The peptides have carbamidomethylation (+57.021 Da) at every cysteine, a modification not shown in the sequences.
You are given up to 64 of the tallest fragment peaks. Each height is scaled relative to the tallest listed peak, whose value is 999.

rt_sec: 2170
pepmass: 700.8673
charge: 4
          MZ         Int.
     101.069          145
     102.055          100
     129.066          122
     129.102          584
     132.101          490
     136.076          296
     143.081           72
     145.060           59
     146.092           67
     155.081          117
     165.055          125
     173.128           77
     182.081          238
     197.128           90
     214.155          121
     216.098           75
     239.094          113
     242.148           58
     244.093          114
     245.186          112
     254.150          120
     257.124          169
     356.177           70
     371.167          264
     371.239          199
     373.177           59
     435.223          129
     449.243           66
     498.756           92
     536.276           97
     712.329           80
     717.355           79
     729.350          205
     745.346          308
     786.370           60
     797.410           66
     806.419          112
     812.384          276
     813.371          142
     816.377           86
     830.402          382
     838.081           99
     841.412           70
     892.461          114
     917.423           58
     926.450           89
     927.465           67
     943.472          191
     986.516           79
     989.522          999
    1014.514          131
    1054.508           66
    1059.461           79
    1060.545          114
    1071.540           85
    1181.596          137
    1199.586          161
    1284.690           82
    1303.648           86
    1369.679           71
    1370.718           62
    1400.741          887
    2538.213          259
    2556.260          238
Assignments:
102.06 → imm. E
129.07 → int AG
132.10 → y1
214.16 → a2
216.10 → int NE-CO
242.15 → b2
244.09 → int NE
245.19 → y2
257.12 → int AGQ
356.18 → b6-H2O++
371.24 → int ITR
498.76 → b9-H2O++
536.28 → b10++
712.33 → b6-NH3
729.35 → b6
797.41 → b15-H2O++
806.42 → b15++
812.38 → b7-H2O
813.37 → b7-NH3
830.40 → b7
892.46 → y8
926.45 → b8-NH3
943.47 → b8
986.52 → a9
989.52 → y9
1014.51 → b9
1054.51 → b10-NH3
1060.55 → y10
1071.54 → b10
1181.60 → b11-H2O
1199.59 → b11
1303.65 → y12
2538.21 → b24-H2O
2556.26 → b24
Assignment: QITRDDTIAGQLGKNEAPSSRTSELL
P(correct): 99%
Alternative assignments: none found
Theoretical neutral mass: 2799.4363 Da; Bonds covered: 14 of 25; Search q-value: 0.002; From protein: Putative 2C-like protein phosphatase (PA4673.14, C6JW52); Residues: 163-188; Taxon: Pseudomonas aeruginosa; Precursor neutral mass: 2799.440 Da; Cleavage: one end was not made by the enzyme; Residues whose order the peaks leave open: Q1-I2, T3-D6, L12-K14, S19-E24

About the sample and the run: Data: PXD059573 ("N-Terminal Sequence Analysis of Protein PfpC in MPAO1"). Sample organism: Pseudomonas aeruginosa PAO1. Sample conditions: strain: MPAO1; extract: in-gel protease digest. Proteolytic enzyme: chymotrypsin. Run on Q Exactive HF.